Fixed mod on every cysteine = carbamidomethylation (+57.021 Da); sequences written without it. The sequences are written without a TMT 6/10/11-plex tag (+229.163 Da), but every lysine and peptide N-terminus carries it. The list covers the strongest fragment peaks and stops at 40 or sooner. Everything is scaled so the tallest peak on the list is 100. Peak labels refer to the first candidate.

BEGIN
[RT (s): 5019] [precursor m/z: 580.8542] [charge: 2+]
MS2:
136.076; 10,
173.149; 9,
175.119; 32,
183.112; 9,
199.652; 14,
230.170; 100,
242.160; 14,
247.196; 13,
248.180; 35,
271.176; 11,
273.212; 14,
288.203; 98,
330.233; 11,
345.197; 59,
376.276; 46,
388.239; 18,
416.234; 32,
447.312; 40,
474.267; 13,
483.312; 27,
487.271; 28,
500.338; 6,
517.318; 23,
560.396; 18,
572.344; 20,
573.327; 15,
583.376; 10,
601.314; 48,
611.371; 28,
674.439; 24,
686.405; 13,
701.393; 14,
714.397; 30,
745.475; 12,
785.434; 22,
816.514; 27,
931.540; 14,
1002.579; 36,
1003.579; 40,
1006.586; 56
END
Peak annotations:
| m/z | ion |
|---|---|
| 376.276 | y1 |
| 447.312 | y2 |
| 560.396 | y3 |
| 674.439 | y4 |
| 745.475 | y5 |
| 816.514 | y6 |
| 345.197 | b1 |
| 416.234 | b2 |
| 487.271 | b3 |
| 601.314 | b4 |
| 714.397 | b5 |
| 785.434 | b6 |
| 388.239 | a2 |
| 686.405 | a5 |
| 572.344 | parent-NH3++ |
| 230.170 | intact tag |
Potential peptides:
* DAANLAK | 0.99
Mods: only the fixed ones | Elemental formula: C45[13C]8H91N11[15N]2O15 | Calculated mass: 1159.6967 Da | Precursor error: -2.4 ppm | Share of listed intensity explained: 49% | Bonds covered: 6 of 6 | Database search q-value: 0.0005 | Source protein: Arf-GAP with SH3 domain, ANK repeat and PH domain-containing protein 2 (ASAP2, O43150) | Location: 741-747 | Observed mass: 1159.694 Da | Order taken from the database: none

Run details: Sample source (organism): Homo sapiens. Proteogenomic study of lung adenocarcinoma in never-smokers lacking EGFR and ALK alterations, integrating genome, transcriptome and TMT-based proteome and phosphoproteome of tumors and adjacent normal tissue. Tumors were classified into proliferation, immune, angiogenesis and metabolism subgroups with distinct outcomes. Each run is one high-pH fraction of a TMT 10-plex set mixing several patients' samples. Recorded for this sample: material: lung tissue; clinical group: never-smoker lung adenocarcinoma without EGFR or ALK alteration; extract: tryptic peptides, high-pH reversed-phase fraction, global proteome; fraction: 12. Digest: trypsin. Acquisition: HCD on Q Exactive.